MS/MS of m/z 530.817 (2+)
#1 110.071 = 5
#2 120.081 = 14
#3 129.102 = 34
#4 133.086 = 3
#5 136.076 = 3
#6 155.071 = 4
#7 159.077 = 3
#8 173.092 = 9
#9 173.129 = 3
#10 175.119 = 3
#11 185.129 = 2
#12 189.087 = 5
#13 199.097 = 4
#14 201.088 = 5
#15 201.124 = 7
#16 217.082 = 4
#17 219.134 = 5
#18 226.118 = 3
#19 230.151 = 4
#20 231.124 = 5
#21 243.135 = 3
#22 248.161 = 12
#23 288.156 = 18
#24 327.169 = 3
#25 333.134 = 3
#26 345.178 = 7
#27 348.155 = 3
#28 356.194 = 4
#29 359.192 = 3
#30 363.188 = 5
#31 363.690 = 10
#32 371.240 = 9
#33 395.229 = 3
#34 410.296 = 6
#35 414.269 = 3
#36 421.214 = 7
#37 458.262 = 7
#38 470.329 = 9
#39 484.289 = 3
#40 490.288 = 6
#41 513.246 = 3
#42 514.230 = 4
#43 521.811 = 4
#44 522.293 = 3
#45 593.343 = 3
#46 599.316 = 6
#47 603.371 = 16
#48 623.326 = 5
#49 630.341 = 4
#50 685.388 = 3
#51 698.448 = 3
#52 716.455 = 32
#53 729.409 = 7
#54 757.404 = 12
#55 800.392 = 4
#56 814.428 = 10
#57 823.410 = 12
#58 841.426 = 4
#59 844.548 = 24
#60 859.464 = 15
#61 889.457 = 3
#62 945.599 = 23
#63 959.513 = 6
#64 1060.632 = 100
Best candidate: DTKIILETK
Confidence in the match: very strong
Chemical formula: C47H85N11O16 | Backbone bonds with an ion: 6 of 8 | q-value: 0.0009 | From protein: Secreted frizzled-related protein 2 (SFRP2, Q96HF1) | Protein's organism: Homo sapiens | Precursor neutral mass: 1059.619 Da
Peaks accounted for:
m/z 129.10: y1-H2O+
m/z 189.09: a2+
m/z 217.08: b2+
m/z 230.15: y2-H2O+
m/z 248.16: y2+
m/z 327.17: b3-H2O+
m/z 345.18: b3+
m/z 359.19: y3-H2O+
m/z 414.27: y7-NH3++
m/z 458.26: b4+
m/z 490.29: y4+
m/z 521.81: p-H2O++
m/z 603.37: y5+
m/z 698.45: y6-H2O+
m/z 716.46: y6+
m/z 844.55: y7+
m/z 945.60: y8+
m/z 1060.63: p+

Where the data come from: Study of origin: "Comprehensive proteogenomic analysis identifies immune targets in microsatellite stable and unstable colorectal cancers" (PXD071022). The material is from Homo sapiens. The sample: material: primary tumor tissue (colon); clinical group: colorectal adenocarcinoma; extract: HLA class I peptides (W6/32 immunoprecipitation). The workflow contained no protease digestion step. Mass spectrometer: Orbitrap Ascend.